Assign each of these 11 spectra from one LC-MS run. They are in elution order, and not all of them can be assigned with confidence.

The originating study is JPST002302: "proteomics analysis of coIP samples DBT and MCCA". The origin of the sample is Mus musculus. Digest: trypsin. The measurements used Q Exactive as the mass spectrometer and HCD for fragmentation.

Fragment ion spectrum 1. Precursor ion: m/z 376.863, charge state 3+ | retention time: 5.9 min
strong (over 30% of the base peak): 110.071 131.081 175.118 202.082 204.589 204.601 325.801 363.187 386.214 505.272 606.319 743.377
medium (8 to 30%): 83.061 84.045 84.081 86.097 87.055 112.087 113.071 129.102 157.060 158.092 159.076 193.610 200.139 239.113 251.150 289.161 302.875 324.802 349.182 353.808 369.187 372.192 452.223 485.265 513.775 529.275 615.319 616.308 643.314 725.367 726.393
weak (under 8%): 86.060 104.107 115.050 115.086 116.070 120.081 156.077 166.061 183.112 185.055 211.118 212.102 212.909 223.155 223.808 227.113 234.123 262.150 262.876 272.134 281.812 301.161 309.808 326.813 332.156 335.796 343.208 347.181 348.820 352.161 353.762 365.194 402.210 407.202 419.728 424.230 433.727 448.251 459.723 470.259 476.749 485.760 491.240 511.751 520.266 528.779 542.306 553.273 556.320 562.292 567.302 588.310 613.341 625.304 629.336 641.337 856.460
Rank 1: ASNLHTGVSSR
Certainty: likely
Precursor neutral mass: 1127.567 Da
Fragment assignments:
110.07  H immonium
606.32  y6
175.12  y1
505.27  y5
131.08  a2
202.08  internal SN
743.38  y7
363.19  y7-H2O^2
159.08  b2
349.18  y3
372.19  y7^2
86.10  L/I immonium
251.15  internal LH
87.06  N immonium
529.28  y10^2
112.09  R-NH3 immonium
158.09  y1-NH3
239.11  internal HT
725.37  y7-H2O
452.22  internal SNLH
419.73  y8-H2O^2
520.27  y10-H2O^2
485.76  y9^2
332.16  y3-NH3
588.31  y6-H2O
856.46  y8
448.25  y4
365.19  internal NLH
262.15  y2
476.75  y9-H2O^2
223.16  internal LH-CO
211.12  internal HT-CO

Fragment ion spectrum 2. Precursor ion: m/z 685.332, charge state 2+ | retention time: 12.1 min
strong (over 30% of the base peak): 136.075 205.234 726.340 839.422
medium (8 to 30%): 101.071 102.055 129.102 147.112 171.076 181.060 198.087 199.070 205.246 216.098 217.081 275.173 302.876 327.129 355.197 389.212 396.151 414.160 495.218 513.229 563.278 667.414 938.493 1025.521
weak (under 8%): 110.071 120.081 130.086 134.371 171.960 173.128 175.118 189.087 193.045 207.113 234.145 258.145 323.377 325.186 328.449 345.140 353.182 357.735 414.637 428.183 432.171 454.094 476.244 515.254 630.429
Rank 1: (+42.01)-SSQSVLYSSNQK
Certainty: very likely
Theoretical neutral mass: 1368.6521 Da
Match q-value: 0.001
Precursor neutral mass: 1368.649 Da
Fragment assignments:
136.08  Y immonium
726.34  y6
839.42  y7
563.28  y5
199.07  b2-H2O
414.16  b4-H2O
101.07  Q immonium
129.10  y1-H2O
1025.52  y9
216.10  internal SQ
198.09  internal SQ-H2O
938.49  y8
513.23  b5-H2O
102.06  a1
327.13  b3-H2O
147.11  y1
217.08  b2
389.21  y3
275.17  y2
345.14  b3
432.17  b4
189.09  a2
476.24  y4
258.15  y2-NH3
130.09  y1-NH3

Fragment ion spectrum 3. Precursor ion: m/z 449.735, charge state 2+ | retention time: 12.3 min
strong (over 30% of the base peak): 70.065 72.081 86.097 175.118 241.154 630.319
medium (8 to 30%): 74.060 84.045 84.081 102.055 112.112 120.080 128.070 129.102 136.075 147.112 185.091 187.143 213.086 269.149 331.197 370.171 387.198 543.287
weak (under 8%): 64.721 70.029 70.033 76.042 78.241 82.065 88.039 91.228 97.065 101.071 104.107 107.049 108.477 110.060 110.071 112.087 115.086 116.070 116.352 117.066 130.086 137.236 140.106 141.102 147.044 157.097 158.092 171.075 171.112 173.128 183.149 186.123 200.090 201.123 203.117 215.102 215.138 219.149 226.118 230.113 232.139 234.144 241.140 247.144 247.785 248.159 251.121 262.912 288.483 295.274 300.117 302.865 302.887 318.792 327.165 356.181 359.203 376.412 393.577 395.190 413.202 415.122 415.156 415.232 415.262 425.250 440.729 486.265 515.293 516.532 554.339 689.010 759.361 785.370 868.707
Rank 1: (+26.02)-LESGVPDR
Certainty: very likely
Theoretical neutral mass: 897.4556 Da
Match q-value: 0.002
Precursor neutral mass: 897.455 Da
Fragment assignments:
86.10  L/I immonium
241.15  a2
630.32  y6
175.12  y1
70.07  P immonium
72.08  V immonium
387.20  y3
112.11  a1
269.15  b2
370.17  y3-NH3
129.10  internal GV-CO
543.29  y5
213.09  internal PD
102.06  E immonium
185.09  internal PD-CO
84.05  E-H2O immonium
486.27  y4
158.09  y1-NH3
395.19  b4-H2O
413.20  b4
356.18  b3
140.11  b1
759.36  y7
88.04  D immonium
157.10  internal GV
440.73  prec-H2O^2
112.09  R-NH3 immonium

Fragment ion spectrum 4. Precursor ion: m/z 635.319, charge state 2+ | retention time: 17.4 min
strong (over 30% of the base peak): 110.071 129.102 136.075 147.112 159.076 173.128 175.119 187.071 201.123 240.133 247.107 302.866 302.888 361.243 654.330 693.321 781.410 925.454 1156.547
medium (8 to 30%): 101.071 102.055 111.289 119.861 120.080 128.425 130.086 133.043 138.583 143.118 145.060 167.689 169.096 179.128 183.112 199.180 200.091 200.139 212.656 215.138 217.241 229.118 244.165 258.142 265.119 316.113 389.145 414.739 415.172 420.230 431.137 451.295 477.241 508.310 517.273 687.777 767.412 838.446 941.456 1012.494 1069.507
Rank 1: ISGSTPC(+71.04)PPPSR
Certainty: long shot
Alternatives: LSC(+57.02)AASGITFSR (long shot)
More than one peptide fits the precursor and some of the fragments.
Precursor neutral mass: 1268.623 Da
Fragment assignments (best match):
175.12  y1
201.12  b2
173.13  a2
240.13  b3-H2O
1156.55  y11
925.45  y8
1012.49  y9
183.11  b2-H2O
1069.51  y10
258.14  b3

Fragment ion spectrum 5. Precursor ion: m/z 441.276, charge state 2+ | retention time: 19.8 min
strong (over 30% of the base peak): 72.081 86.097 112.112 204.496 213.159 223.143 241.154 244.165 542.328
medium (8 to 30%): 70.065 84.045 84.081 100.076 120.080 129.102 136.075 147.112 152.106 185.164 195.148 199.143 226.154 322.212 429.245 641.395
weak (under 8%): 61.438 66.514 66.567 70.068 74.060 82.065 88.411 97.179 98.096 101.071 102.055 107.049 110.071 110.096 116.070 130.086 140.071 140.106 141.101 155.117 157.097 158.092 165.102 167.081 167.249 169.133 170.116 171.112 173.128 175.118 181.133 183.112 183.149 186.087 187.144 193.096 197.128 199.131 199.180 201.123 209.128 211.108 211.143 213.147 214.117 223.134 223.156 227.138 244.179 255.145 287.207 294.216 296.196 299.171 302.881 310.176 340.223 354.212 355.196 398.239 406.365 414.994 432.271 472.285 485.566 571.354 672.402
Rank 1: (+26.02)-LTVLGQPK
Certainty: very likely
Theoretical neutral mass: 880.5382 Da
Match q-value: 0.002
Precursor neutral mass: 880.537 Da
Fragment assignments:
213.16  a2
244.17  y2
86.10  L/I immonium
223.14  b2-H2O
241.15  b2
542.33  y5
72.08  V immonium
112.11  a1
641.40  y6
70.07  P immonium
129.10  y1-H2O
84.08  K-NH3 immonium
429.25  y4
226.15  y2-H2O
322.21  b3-H2O
147.11  y1
84.05  Q-NH3 immonium
101.07  Q immonium
355.20  y3-NH3
183.11  internal TV-H2O
398.24  internal VLGQ
186.09  internal GQ
340.22  b3
227.14  y2-NH3
74.06  T immonium
173.13  internal TV-CO
299.17  internal LGQ
130.09  y1-NH3
354.21  y3-H2O
140.11  b1
201.12  internal TV
432.27  prec-H2O^2
158.09  internal GQ-CO
171.11  internal LG

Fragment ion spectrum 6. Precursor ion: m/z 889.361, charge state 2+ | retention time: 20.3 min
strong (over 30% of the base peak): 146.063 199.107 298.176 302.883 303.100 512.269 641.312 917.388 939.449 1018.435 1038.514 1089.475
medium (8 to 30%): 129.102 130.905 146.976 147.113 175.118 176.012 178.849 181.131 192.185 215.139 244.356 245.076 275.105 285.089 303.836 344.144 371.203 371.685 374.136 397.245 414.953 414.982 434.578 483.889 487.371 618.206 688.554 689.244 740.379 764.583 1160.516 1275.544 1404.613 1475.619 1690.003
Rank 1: (+42.01)-MEAEDAATYYC(+57.02)QQR
Certainty: likely
Precursor neutral mass: 1776.707 Da
Fragment assignments:
1018.44  y7
303.10  b2
1089.48  y8
146.06  a1
917.39  y6
175.12  y1
1275.54  y10
275.11  a2
374.14  b3
285.09  b2-H2O
689.24  b6
1475.62  y12
1160.52  y9
618.21  b5

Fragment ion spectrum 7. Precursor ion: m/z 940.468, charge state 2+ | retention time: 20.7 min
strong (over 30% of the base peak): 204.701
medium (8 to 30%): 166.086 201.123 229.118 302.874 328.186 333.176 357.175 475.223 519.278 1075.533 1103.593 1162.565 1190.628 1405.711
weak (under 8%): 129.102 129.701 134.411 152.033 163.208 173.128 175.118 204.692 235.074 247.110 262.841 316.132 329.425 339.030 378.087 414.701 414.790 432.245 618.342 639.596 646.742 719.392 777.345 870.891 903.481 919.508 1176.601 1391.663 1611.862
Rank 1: DIVM(+15.99)SQSPSSLTVSVGEK
Certainty: likely
Precursor neutral mass: 1878.921 Da
Fragment assignments:
201.12  a2
1103.59  y11
229.12  b2
1190.63  y12
519.28  y5
328.19  b3
333.18  y3
1405.71  y14
475.22  b4
432.25  y4
618.34  y6
919.51  y9
235.07  internal M(+15.99)S
247.11  internal VM(+15.99)
719.39  y7
777.35  b7
129.10  y1-H2O

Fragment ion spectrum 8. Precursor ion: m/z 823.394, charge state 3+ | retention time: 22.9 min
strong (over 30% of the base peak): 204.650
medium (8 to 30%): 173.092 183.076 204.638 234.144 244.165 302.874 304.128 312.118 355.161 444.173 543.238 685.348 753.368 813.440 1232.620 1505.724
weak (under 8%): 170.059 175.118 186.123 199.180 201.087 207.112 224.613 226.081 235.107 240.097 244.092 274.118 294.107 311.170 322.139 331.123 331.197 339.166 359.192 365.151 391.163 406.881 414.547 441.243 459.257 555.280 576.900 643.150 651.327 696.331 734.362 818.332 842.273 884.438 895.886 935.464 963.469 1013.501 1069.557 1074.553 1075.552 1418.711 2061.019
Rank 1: (+42.01)-ASENVGTYVSWYQQKPEQSPK
Certainty: very likely
Theoretical neutral mass: 2467.1656 Da
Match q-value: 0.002
Precursor neutral mass: 2467.160 Da
Fragment assignments:
685.35  y6
183.08  b2-H2O
444.17  b4
543.24  b5
813.44  y7
244.17  y2
312.12  b3-H2O
1232.62  y10
304.13  internal GTY-H2O
355.16  internal PEQ
1505.72  y12
173.09  a2
753.37  y12^2
1069.56  y9
331.20  y3
331.12  internal SEN
963.47  y16^2
1418.71  y11
884.44  y14^2
201.09  b2
459.26  y4
322.14  internal GTY
441.24  y4-H2O

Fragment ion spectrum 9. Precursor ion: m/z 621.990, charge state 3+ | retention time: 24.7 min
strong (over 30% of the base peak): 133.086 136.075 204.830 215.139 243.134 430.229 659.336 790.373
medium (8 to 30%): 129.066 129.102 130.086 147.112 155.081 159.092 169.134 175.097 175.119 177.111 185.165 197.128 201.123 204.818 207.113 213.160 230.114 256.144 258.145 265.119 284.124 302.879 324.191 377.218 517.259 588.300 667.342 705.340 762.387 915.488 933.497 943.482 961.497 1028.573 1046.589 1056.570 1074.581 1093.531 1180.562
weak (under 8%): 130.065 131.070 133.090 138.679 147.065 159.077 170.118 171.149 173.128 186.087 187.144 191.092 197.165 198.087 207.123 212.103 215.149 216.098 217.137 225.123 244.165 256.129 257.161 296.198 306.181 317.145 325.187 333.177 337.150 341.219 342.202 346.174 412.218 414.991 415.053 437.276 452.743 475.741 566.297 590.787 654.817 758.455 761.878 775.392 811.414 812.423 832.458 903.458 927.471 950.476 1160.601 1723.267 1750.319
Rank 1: no peptide assigned
Precursor neutral mass: 1862.948 Da

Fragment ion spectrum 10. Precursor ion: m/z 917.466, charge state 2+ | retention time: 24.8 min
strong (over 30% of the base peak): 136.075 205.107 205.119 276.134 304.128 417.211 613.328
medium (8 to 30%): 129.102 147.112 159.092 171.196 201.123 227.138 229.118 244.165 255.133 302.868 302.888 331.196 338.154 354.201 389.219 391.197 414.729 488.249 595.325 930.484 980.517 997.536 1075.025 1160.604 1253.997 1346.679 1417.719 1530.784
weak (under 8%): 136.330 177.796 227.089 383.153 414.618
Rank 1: (+26.02)-NYLAWYQQKPGQSPK
Certainty: very likely
Theoretical neutral mass: 1832.9210 Da
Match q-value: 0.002
Precursor neutral mass: 1832.917 Da
Fragment assignments:
304.13  b2
276.13  a2
613.33  y6
136.08  Y immonium
417.21  b3
488.25  b4
1160.60  y10
1417.72  y12
1346.68  y11
244.17  y2
129.10  y1-H2O
227.14  y2-NH3
389.22  a3
1530.78  y13
997.54  y9
331.20  y3
159.09  W immonium
147.11  y1
980.52  y9-NH3

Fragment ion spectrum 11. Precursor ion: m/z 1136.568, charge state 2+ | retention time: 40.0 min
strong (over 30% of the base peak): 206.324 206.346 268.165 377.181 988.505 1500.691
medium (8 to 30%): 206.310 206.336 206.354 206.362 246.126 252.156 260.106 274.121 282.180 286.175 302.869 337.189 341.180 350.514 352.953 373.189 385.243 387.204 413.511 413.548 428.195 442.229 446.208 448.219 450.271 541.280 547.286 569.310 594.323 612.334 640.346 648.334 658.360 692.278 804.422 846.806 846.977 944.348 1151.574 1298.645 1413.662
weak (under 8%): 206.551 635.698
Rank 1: ATLVC(+57.02)TISDFYPGVVTVDWK at M+1
Certainty: likely
Precursor neutral mass: 2271.121 Da (M+1 peak)
Fragment assignments:
268.17  b3-H2O
648.33  y5
385.24  b4
547.29  y4
448.22  y3
286.18  b3